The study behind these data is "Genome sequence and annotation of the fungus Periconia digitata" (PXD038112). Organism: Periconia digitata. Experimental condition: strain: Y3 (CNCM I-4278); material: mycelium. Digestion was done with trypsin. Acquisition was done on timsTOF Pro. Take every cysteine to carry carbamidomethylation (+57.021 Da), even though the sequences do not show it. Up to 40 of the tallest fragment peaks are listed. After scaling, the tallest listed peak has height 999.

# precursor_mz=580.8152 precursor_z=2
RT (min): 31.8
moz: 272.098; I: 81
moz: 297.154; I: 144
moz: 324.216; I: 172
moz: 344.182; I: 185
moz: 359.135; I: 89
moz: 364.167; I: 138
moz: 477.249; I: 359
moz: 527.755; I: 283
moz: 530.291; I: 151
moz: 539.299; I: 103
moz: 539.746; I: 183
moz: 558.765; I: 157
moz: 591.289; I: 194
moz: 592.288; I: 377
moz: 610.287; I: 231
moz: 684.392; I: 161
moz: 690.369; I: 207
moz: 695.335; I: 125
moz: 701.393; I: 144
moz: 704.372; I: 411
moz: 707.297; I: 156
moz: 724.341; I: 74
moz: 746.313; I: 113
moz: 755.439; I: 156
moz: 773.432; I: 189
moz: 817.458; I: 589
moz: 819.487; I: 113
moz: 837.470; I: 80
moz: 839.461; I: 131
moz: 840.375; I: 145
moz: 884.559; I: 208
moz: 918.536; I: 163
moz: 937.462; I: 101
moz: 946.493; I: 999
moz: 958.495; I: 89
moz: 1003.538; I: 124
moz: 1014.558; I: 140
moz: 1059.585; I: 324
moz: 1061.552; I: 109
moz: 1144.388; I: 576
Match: TLELLNIGCK (firm)
Modified residues: only the fixed ones
Monoisotopic mass: 1159.6271 Da
Share of listed intensity explained: 42%
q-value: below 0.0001
Protein match: Phosphoglycerate mutase (PDIGIT_LOCUS12690, A0A9W4XSZ3)
Residues: 71-80
Taxon: Periconia digitata
Residues whose order the peaks leave open: G8-K10
Fragment matches:
| m/z | ion |
|---|---|
| 344.182 | b3 |
| 364.167 | y3 |
| 477.249 | y4 |
| 530.291 | y9^2 |
| 591.289 | y5 |
| 684.392 | b6 |
| 704.372 | y6 |
| 817.458 | y7 |
| 837.470 | b8-NH3 |
| 946.493 | y8 |
| 1059.585 | y9 |